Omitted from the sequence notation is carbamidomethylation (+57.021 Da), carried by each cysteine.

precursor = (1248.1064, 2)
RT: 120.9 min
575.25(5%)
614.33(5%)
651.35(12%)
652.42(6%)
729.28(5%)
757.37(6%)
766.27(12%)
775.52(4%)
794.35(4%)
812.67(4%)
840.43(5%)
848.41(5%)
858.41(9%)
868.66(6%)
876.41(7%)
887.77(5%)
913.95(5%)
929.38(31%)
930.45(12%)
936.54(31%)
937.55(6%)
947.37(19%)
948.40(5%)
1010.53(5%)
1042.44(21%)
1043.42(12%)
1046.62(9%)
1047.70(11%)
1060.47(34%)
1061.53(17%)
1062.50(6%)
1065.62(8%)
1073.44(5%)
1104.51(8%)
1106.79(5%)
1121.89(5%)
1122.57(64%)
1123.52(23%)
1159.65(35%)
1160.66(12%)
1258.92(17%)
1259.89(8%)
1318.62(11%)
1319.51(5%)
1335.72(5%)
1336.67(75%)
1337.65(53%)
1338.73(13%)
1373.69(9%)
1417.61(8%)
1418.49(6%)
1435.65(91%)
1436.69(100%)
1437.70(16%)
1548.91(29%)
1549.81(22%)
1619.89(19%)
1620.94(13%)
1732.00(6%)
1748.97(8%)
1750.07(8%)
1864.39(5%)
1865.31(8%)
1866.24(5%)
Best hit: TALAM[+15.9949]GADEAIVVN[+0.9840]GEGLDNFATAK (0.98)
Mods: oxidation on M5 and deamidation on N14 | Formula: C106H171N27O40S | Mass error: +3.4 ppm | Explained intensity: 84% | Bond coverage: 10 of 24 | From protein: Electron transfer flavoprotein subunit beta (B9G79_00050, A0A1Z3N3K9) | Location: 75-99 | Species: Bdellovibrio bacteriovorus | Neutral mass: 2494.198 Da | Order taken from the database: T1-D8, V13-N14, G17-L18, N20-K25
Labelled peaks:
* 614.33 = b7-18
* 651.35 = y6
* 652.42 = y6 isotope
* 729.28 = b8-18
* 766.27 = y7
* 848.41 = a9
* 858.41 = b9-18
* 876.41 = b9
* 929.38 = b10-18
* 930.45 = b10-18 isotope
* 936.54 = y9
* 937.55 = y9 isotope
* 947.37 = b10
* 948.40 = b10 isotope
* 1042.44 = b11-18
* 1043.42 = b11-18 isotope
* 1060.47 = b11
* 1061.53 = b11 isotope
* 1065.62 = y10
* 1104.51 = y11-18
* 1122.57 = y11
* 1123.52 = y11 isotope
* 1159.65 = b12
* 1160.66 = b12 isotope
* 1318.62 = y13-18
* 1319.51 = y13-18 isotope
* 1336.67 = y13
* 1337.65 = y13 isotope
* 1373.69 = b14
* 1417.61 = y14-18
* 1418.49 = y14-18 isotope
* 1435.65 = y14
* 1436.69 = y14 isotope
* 1548.91 = y15
* 1549.81 = y15 isotope
* 1619.89 = y16
* 1620.94 = y16 isotope
* 1732.00 = y17-17
* 1748.97 = y17
* 1750.07 = y17 isotope

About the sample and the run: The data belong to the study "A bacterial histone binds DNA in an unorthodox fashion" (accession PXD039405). The sample: organism: Bdellovibrio bacteriovorus; material: cells; extract: sucrose gradient top fraction (soluble cytosolic proteins); method: LTQ Orbitrap Velos, CID, 120 min stepped gradient. Protease: trypsin. Fragmentation by CID. Fragment tolerance: 0.5 m/z.